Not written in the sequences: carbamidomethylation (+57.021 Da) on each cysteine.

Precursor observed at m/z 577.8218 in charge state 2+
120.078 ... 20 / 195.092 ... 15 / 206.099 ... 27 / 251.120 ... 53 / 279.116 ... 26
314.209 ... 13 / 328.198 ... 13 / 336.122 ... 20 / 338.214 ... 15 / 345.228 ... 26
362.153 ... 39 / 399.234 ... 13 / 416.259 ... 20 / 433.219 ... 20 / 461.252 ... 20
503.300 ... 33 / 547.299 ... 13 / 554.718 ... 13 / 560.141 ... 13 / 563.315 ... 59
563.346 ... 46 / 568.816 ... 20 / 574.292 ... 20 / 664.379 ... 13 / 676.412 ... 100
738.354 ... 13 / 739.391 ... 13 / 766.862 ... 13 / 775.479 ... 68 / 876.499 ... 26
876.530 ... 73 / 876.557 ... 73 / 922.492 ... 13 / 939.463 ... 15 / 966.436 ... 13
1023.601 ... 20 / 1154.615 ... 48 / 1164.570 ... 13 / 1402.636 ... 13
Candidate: MFTVLFALGR (99%)
Mods: none
Formula: C55H87N13O12S
Theoretical neutral mass: 1153.6318 Da
Precursor mass error: -2.4 ppm
Intensity explained: 51%
Neutral mass: 1153.629 Da
Order not shown by the fragments: L5-F6, L8-R10
Annotated peaks:
120.078 ... 20 = imm F / 195.092 ... 15 = ? / 206.099 ... 27 = ? / 251.120 ... 53 = a_2 / 279.116 ... 26 = b_2
314.209 ... 13 = int(TVL) / 328.198 ... 13 = y_3-NH3 / 336.122 ... 20 = ? / 338.214 ... 15 = ? / 345.228 ... 26 = y_3
362.153 ... 39 = b_3-H2O / 399.234 ... 13 = y_4-NH3 / 416.259 ... 20 = y_4 / 433.219 ... 20 = ? / 461.252 ... 20 = ?
503.300 ... 33 = y_9-H2O 2+ / 547.299 ... 13 = ? / 554.718 ... 13 = ? / 560.141 ... 13 = ? / 563.315 ... 59 = ?
563.346 ... 46 = ? / 568.816 ... 20 = precursor-H2O 2+ / 574.292 ... 20 = ? / 664.379 ... 13 = ? / 676.412 ... 100 = y_6
738.354 ... 13 = ? / 739.391 ... 13 = b_6 / 766.862 ... 13 = ? / 775.479 ... 68 = y_7 / 876.499 ... 26 = ?
876.530 ... 73 = y_8 / 876.557 ... 73 = ? / 922.492 ... 13 = ? / 939.463 ... 15 = ? / 966.436 ... 13 = ?
1023.601 ... 20 = y_9 / 1154.615 ... 48 = ? / 1164.570 ... 13 = ? / 1402.636 ... 13 = ?

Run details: Recorded for this sample: organism: Mycobacterium bovis BCG; medium: Sauton medium; extract: SDS-PAGE gel band, in-gel trypsin digest. Protease used: trypsin. Which instrument? TripleTOF 5600.